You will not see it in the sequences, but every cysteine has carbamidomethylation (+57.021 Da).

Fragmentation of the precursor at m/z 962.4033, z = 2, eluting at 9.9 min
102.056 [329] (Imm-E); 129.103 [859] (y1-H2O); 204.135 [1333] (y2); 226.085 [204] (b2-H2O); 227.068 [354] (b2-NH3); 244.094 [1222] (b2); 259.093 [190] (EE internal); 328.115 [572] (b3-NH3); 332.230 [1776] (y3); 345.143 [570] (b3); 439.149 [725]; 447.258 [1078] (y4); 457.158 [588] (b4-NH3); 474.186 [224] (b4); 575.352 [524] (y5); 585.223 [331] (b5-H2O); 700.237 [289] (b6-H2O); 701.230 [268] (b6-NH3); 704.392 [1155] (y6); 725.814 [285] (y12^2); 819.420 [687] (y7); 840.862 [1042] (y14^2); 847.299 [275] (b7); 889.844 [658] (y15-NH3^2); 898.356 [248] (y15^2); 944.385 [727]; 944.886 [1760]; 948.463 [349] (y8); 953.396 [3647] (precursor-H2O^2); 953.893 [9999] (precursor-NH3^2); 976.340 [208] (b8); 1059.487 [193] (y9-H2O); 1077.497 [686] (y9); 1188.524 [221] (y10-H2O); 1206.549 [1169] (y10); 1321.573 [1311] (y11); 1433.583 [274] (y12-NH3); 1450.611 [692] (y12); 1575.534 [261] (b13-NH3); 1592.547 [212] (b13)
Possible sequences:
* QDTEEDEEEDEKDKGK (prob. 99%)
Elemental formula: C75H118N20O39
Intensity explained: 91%
Bonds covered: 14 of 15
From protein: Nuclear migration protein nudC (NUDC, Q9Y266)
Neutral mass: 1922.792 Da
Order taken from the database: G15-K16

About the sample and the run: Organism of origin: Homo sapiens. Sample details: material: cell line. Proteins were proteolysed with trypsin. Ion dissociation was performed by HCD.